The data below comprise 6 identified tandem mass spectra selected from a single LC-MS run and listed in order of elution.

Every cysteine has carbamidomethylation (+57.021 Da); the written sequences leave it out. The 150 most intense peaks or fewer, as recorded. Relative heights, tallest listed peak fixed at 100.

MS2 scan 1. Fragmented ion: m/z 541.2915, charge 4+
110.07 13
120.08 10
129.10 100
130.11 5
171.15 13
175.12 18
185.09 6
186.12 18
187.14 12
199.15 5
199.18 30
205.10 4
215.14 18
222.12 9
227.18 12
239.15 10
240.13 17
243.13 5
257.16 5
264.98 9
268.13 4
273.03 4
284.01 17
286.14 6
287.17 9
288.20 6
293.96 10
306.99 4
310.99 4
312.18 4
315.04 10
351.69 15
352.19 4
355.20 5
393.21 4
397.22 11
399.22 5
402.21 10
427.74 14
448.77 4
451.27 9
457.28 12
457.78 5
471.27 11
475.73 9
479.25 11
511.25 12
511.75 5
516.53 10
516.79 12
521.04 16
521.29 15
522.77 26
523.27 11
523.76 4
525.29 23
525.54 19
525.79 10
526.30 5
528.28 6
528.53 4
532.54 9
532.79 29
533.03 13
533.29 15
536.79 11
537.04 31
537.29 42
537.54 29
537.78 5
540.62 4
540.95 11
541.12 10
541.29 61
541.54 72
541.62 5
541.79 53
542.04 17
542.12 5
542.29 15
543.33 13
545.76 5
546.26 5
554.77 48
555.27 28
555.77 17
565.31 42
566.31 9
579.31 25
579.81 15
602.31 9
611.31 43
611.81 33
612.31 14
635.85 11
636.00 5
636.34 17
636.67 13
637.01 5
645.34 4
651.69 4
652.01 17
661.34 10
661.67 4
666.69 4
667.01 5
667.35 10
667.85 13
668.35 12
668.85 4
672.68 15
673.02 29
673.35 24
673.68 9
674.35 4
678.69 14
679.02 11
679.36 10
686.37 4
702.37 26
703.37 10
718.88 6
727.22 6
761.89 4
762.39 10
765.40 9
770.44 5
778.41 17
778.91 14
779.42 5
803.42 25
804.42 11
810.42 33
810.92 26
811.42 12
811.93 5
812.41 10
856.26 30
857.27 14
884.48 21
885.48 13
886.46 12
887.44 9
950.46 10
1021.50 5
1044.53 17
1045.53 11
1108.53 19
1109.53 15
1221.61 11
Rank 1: KQTGKPSTIISAM[Oxidation]THNYLR - 99%
Fragment matches: y(1) +R 175.12; y(2) +L 288.20; y(3) +Y 451.27; y(4) +N 565.31; y(5) +H 702.37; y(5)^2+ 351.69; y(6) +T 803.42; y(6)^2+ 402.21; y(7) +M[Oxidation] 950.46; y(7)^2+ 475.73; y(8) +A 1021.50; y(8)^2+ 511.25; y(9) +S 1108.53; y(9)^2+ 554.77; y(10) +I 1221.61; y(10)^2+ 611.31; y(11)^2+ +I 667.85; y(12)^3+ +T 479.25; y(13)^2+ +S 761.89; y(14)^2+ +P 810.42; y(17)^3+ +TGK 636.00; y(18)^3+ +Q 678.69; b(2) +KQ 257.16; b(5) +TGK 543.33; b(9)^2+ 471.27; y(6)-H2O^2+ 393.21; y(7)-CH4SO 886.46; y(9)-CH4SO^2+ 522.77; y(9)-H2O^2+ 545.76; y(9)-NH3^2+ 546.26; y(10)-CH4SO^2+ 579.31; y(11)-CH4SO^2+ 635.85; y(14)-CH4SO^2+ 778.41; b(2)-H2O 239.15; b(2)-NH3 240.13; b(2)-H2O^2+ 120.08; b(4)-H2O 397.22; b(6)-NH3^2+ 312.18; b(7)-H2O^2+ 355.20; parent-CH4SO^4+ 525.29; parent-H2O^4+ 536.79; parent-NH3^4+ 537.04; parent^4+ 541.29; internal PST-H2O 268.13; internal PST 286.14; internal TGK 287.17; imm H 110.07; y(5)^2+ isotope 352.19; y(8)^2+ isotope 511.75; y(9)-CH4SO^2+ isotope 523.27; parent-CH4SO^4+ isotope 525.54; parent-CH4SO^4+ 2nd isotope 525.79; parent-NH3^4+ isotope 537.29; parent-NH3^4+ 2nd isotope 537.54; parent^4+ isotope 541.54; parent^4+ 2nd isotope 541.79; parent^4+ 3rd isotope 542.04; y(9)^2+ isotope 555.27; y(9)^2+ 2nd isotope 555.77; y(4) isotope 566.31; y(10)^2+ isotope 611.81; y(10)^2+ 2nd isotope 612.31; y(11)^2+ isotope 668.35; y(11)^2+ 2nd isotope 668.85; y(18)^3+ isotope 679.02; y(18)^3+ 2nd isotope 679.36; y(5) isotope 703.37; y(14)-CH4SO^2+ isotope 778.91; y(14)-CH4SO^2+ 2nd isotope 779.42; y(6) isotope 804.42; y(14)^2+ isotope 810.92; y(14)^2+ 2nd isotope 811.42; y(14)^2+ 3rd isotope 811.93; y(9) isotope 1109.53

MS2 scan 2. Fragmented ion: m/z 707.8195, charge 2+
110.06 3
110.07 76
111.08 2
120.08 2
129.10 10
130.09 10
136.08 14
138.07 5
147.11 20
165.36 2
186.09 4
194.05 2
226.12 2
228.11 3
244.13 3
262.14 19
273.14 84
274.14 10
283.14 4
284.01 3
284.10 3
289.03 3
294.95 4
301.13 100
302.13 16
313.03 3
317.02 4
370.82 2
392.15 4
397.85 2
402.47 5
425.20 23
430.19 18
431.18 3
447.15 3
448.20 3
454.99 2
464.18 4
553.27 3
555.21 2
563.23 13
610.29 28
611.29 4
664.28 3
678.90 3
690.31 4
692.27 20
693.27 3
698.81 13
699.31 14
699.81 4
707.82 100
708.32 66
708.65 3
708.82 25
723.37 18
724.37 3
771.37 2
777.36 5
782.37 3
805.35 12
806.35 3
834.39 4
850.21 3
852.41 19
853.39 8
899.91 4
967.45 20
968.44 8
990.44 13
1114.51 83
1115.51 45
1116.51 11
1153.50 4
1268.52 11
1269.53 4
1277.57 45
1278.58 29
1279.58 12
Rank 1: HYFN[Deamidated]EIGQYDK - 99%
Fragment matches: y(1) +K 147.11; y(2) +D 262.14; y(3) +Y 425.20; y(5) +GQ 610.29; y(6) +I 723.37; y(7) +E 852.41; y(8) +N[Deamidated] 967.45; y(9) +F 1114.51; y(10) +Y 1277.57; b(2) +HY 301.13; b(3) +F 448.20; b(4) +N[Deamidated] 563.23; b(5) +E 692.27; b(6) +I 805.35; b(8) +GQ 990.44; b(9) +Y 1153.50; b(10) +D 1268.52; y(1)-H2O 129.10; y(1)-NH3 130.09; y(2)-H2O 244.13; b(3)-H2O 430.19; a(2) 273.14; a(5) 664.28; a(6) 777.36; parent-H2O^2+ 698.81; parent-NH3^2+ 699.31; parent^2+ 707.82; internal GQ 186.09; internal FN[Deamidated]E 392.15; internal GQYD 464.18; internal YFN[Deamidated]E 555.21; imm H 110.07; imm F 120.08; imm Y 136.08; imm H isotope 111.08; a(2) isotope 274.14; b(2) isotope 302.13; y(5) isotope 611.29; b(5) isotope 693.27; parent-NH3^2+ isotope 699.81; parent^2+ isotope 708.32; parent^2+ 2nd isotope 708.82; y(6) isotope 724.37; b(6) isotope 806.35; y(9) isotope 1115.51; y(9) 2nd isotope 1116.51; b(10) isotope 1269.53; y(10) isotope 1278.58; y(10) 2nd isotope 1279.58

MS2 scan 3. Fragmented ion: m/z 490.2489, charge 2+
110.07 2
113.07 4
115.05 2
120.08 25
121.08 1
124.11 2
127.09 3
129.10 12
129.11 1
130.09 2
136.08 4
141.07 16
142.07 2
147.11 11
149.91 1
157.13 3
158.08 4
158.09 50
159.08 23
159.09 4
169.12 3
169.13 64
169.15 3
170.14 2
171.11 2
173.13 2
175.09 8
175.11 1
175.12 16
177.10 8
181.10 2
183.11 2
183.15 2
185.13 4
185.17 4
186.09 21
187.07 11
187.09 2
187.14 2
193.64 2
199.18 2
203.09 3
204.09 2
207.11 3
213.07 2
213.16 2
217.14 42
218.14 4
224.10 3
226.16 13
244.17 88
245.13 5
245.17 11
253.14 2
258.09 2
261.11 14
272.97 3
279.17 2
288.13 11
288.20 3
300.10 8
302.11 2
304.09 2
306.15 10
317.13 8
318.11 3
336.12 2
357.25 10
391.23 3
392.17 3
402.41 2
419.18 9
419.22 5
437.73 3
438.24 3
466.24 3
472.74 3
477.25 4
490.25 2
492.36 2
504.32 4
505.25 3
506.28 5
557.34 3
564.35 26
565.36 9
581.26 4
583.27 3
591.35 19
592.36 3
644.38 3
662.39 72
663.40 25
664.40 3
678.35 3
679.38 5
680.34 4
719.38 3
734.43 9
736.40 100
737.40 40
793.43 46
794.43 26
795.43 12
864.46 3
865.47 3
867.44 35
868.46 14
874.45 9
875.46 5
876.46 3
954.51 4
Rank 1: N[Deamidated]AMASFLPK - 95%
Fragment matches: y(1) +K 147.11; y(2) +P 244.17; y(3) +L 357.25; y(4) +F 504.32; y(5) +S 591.35; y(6) +A 662.39; y(7) +M 793.43; y(8) +A 864.46; b(2) +N[Deamidated]A 187.07; b(3) +M 318.11; y(1)-H2O 129.10; y(1)-NH3 130.09; y(2)-H2O 226.16; y(6)-H2O 644.38; b(3)-H2O 300.10; a(2) 159.08; internal ASF-H2O 288.13; internal ASF 306.15; imm F 120.08; imm F isotope 121.08; y(2) isotope 245.17; y(5) isotope 592.36; y(6) isotope 663.40; y(6) 2nd isotope 664.40; y(7) isotope 794.43; y(7) 2nd isotope 795.43; y(8) isotope 865.47

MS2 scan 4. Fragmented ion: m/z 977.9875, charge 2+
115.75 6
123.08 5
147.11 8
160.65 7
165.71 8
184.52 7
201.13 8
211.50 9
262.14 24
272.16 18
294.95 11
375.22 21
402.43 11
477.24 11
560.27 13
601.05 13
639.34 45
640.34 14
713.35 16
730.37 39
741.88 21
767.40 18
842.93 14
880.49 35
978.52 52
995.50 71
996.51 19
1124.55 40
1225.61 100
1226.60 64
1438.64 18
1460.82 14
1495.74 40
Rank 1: TGLTSGNVTEN[Deamidated]LQTYIDK - 99%
Fragment matches: y(1) +K 147.11; y(2) +D 262.14; y(3) +I 375.22; y(5) +TY 639.34; y(6) +Q 767.40; y(7) +L 880.49; y(8) +N[Deamidated] 995.50; y(9) +E 1124.55; y(10) +T 1225.61; y(13) +GNV 1495.74; b(3) +TGL 272.16; b(8) 730.37; b(8)-NH3 713.35; internal VT 201.13; y(5) isotope 640.34; y(8) isotope 996.51; y(10) isotope 1226.60

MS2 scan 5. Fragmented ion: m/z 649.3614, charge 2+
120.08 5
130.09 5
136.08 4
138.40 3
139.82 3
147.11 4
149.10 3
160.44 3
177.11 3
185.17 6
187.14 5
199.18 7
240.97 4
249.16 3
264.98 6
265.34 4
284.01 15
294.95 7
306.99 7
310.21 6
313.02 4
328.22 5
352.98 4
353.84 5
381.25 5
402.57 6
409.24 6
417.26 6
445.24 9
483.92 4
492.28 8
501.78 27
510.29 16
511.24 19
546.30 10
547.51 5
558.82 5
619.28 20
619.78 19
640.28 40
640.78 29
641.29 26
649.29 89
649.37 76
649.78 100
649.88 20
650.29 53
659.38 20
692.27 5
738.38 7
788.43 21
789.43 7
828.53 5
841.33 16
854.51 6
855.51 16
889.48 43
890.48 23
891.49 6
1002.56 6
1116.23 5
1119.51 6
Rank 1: [Gln->pyro-Glu]-QALLTELENRK - 99%
Fragment matches: y(1) +K 147.11; y(3) +NR 417.26; y(4) +E 546.30; y(5) +L 659.38; y(6) +E 788.43; y(7) +T 889.48; y(7)^2+ 445.24; y(8) +L 1002.56; y(8)^2+ 501.78; b(4) 409.24; b(5) +T 510.29; y(1)-NH3 130.09; b(5)-H2O 492.28; internal LLT-H2O 310.21; internal LLT 328.22; y(6) isotope 789.43; y(7) isotope 890.48

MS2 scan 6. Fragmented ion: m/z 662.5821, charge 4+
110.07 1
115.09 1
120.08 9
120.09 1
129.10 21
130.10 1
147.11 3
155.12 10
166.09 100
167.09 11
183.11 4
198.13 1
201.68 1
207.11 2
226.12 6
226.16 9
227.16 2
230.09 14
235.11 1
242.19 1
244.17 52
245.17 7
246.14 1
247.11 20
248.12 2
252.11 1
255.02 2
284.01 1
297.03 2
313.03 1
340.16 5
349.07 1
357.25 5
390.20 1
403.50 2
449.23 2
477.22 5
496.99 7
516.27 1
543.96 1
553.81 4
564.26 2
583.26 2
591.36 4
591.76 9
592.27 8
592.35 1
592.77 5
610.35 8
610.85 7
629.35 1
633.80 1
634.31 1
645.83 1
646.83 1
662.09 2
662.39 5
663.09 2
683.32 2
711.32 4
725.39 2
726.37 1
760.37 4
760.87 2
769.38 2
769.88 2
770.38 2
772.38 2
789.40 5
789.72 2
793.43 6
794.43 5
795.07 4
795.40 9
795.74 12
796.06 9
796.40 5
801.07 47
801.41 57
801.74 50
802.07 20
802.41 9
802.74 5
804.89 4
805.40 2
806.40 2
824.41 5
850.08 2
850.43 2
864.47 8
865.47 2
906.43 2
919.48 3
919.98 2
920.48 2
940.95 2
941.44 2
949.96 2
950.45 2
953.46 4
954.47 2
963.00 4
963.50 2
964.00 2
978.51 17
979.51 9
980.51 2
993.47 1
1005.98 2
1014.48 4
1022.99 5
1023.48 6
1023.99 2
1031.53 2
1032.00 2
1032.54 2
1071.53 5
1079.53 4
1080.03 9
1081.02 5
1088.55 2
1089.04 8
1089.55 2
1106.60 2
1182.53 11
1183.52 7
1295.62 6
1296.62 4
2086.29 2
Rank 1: VM[Oxidation]PQNHSFLENDLKNAMASFLPK - 99%
Fragment matches: y(1) +K 147.11; y(2) +P 244.17; y(3) +L 357.25; y(5) +SF 591.36; y(7) +MA 793.43; y(8) +A 864.47; y(9) +N 978.51; y(10) +K 1106.60; y(10)^2+ 553.81; y(11)^2+ +L 610.35; y(14)^2+ +END 789.40; y(16)^2+ +FL 919.48; y(17)^2+ +S 963.00; y(18)^2+ +H 1031.53; y(19)^2+ +N 1088.55; y(21)^3+ +PQ 801.07; y(22)^3+ +M[Oxidation] 850.08; b(2) +VM[Oxidation] 247.11; b(17)^2+ 993.47; y(1)-H2O 129.10; y(2)-H2O 226.16; y(19)-H2O^2+ 1079.53; y(19)-NH3^2+ 1080.03; b(2)-CH4SO 183.11; b(10)-NH3 1182.53; b(10)-NH3^2+ 591.76; internal PQ-CO 198.13; internal SF-CO 207.11; internal PQ 226.12; internal SF 235.11; internal LK 242.19; internal NH 252.11; internal PQN 340.16; internal PQNH 477.22; internal PQNHS 564.26; internal PQNHSF 711.32; imm H 110.07; imm F 120.08; y(2)-H2O isotope 227.16; y(2) isotope 245.17; b(2) isotope 248.12; b(10)-NH3^2+ isotope 592.27; b(10)-NH3^2+ 2nd isotope 592.77; y(11)^2+ isotope 610.85; y(7) isotope 794.43; y(21)^3+ isotope 801.41; y(21)^3+ 2nd isotope 801.74; y(21)^3+ 3rd isotope 802.07; y(8) isotope 865.47; y(16)^2+ isotope 919.98; y(16)^2+ 2nd isotope 920.48; y(17)^2+ isotope 963.50; y(17)^2+ 2nd isotope 964.00; y(9) isotope 979.51; y(9) 2nd isotope 980.51; b(10)-NH3 isotope 1183.52

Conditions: The biological source of the sample is Homo sapiens. The sample was digested using trypsin. The spectra were recorded with HCD fragmentation.